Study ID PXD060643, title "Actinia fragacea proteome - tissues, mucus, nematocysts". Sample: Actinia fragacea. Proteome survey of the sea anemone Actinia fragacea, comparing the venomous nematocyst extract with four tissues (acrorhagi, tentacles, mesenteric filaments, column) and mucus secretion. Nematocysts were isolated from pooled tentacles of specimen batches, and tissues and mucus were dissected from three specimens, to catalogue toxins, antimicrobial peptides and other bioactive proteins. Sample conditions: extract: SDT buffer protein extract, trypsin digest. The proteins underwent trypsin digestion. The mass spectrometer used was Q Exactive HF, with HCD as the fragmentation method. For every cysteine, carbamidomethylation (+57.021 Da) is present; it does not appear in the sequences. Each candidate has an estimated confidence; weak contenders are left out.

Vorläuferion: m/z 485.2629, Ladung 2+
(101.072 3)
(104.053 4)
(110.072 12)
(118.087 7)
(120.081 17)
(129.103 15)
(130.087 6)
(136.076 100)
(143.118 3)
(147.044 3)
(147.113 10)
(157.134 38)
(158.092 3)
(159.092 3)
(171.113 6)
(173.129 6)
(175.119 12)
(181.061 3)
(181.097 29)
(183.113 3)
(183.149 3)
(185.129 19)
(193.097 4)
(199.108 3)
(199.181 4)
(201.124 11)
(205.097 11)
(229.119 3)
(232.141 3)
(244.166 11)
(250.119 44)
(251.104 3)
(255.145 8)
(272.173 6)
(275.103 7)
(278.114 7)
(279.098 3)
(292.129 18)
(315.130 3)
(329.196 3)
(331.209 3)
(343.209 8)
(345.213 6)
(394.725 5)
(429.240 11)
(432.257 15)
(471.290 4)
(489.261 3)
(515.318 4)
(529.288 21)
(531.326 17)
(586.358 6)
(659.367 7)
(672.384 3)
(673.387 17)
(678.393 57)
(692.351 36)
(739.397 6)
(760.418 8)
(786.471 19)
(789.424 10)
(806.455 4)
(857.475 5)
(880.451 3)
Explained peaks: imm Q = 101.072, imm F = 120.081, imm Y = 136.076, y1-NH3+ = 158.092, y1+ = 175.119, y2+ = 232.141, b2-NH3+ = 275.103, b2+ = 292.129, y3+ = 331.209, y7-H2O++ = 394.725, y4+ = 432.257, y5+ = 531.326, y6+ = 678.393, y7-NH3+ = 789.424, y7+ = 806.455
Candidates: {"YQFVTVGR": 0.99}
Molecular formula: C45H68N12O12 | Precursor mass error: +3.4 ppm | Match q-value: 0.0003 | Observed mass: 968.511 Da | Specificity: one end was not made by the enzyme